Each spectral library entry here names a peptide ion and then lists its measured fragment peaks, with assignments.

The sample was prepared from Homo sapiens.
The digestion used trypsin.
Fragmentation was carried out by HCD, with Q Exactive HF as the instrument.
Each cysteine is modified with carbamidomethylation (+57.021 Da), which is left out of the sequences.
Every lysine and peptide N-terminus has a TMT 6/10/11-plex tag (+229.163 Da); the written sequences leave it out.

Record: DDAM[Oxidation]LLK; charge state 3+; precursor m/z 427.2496
110.072 ... 2 | 136.076 ... 2 | 138.055 ... 3 | 156.077 ... 2 | 157.097 ... 3 | 169.134 ... 2
182.081 ... 2 | 199.180 ... 2 | 230.170 ... 22 = intact tag | 230.176 ... 4 | 247.197 ... 2 | 248.181 ... 3
331.254 ... 3 | 345.197 ... 8 = b1 | 350.197 ... 18 | 359.249 ... 2 = y1-NH3 | 375.273 ... 3 | 376.276 ... 74 = y1
384.296 ... 3 | 388.239 ... 5 | 406.740 ... 2 | 432.229 ... 3 = a2 | 459.221 ... 3 | 460.224 ... 92 = b2
489.360 ... 43 = y2 | 503.266 ... 10 = a3 | 512.355 ... 3 | 530.258 ... 3 | 531.261 ... 100 = b3 | 583.392 ... 4
586.304 ... 7 | 587.277 ... 2 | 602.444 ... 14 = y3 | 612.428 ... 3 | 614.298 ... 20 = b4-CH4SO | 678.296 ... 26 = b4
699.388 ... 4 | 727.383 ... 3 = b5-CH4SO | 763.387 ... 2 = a5 | 791.380 ... 2 = b5
Assignment confidence: 99%